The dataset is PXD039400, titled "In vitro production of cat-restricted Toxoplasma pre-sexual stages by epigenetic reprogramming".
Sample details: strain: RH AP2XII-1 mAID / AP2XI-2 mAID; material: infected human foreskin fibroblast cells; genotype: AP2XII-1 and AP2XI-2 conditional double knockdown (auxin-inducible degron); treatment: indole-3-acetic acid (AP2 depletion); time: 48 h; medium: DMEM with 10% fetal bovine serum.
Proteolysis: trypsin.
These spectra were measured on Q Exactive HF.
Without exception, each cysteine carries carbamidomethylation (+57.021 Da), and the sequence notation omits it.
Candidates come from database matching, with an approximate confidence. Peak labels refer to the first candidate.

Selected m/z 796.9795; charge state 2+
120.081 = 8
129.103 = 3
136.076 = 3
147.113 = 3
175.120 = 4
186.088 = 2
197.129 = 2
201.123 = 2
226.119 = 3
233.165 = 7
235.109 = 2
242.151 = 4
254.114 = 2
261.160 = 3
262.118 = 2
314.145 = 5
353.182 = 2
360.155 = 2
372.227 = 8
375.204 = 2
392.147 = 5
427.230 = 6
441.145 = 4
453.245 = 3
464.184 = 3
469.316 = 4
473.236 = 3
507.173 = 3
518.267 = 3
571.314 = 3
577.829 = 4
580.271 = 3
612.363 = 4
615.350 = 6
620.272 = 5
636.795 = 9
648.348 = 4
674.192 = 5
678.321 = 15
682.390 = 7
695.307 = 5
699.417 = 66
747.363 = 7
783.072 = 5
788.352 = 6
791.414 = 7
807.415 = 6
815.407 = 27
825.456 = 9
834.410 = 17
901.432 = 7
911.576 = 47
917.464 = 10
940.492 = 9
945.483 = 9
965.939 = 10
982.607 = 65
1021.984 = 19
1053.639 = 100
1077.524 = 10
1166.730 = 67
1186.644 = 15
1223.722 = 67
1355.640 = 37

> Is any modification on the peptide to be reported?
No, there is none to report.

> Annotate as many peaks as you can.
175.120 is y1, 699.417 is y7, 911.576 is y9, 982.607 is y10, 1053.639 is y11, 1166.730 is y12, 186.088 is b2, 314.145 is b3, 427.230 is b4, 682.390 is b7, 197.129 is internal VP, 201.123 is internal SL, 242.151 is internal QL

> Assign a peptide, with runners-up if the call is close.
GQQLLAALVPGGSLLR
Estimated probability: 0.99
Close rivals: none

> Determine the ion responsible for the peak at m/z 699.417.
Peak at m/z 699.417, assigned y7: the last 7 residues (PGGSLLR), charge 1+.

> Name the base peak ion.
The peak at m/z 1053.639 is y11: the last 11 residues (AALVPGGSLLR), charge 1+.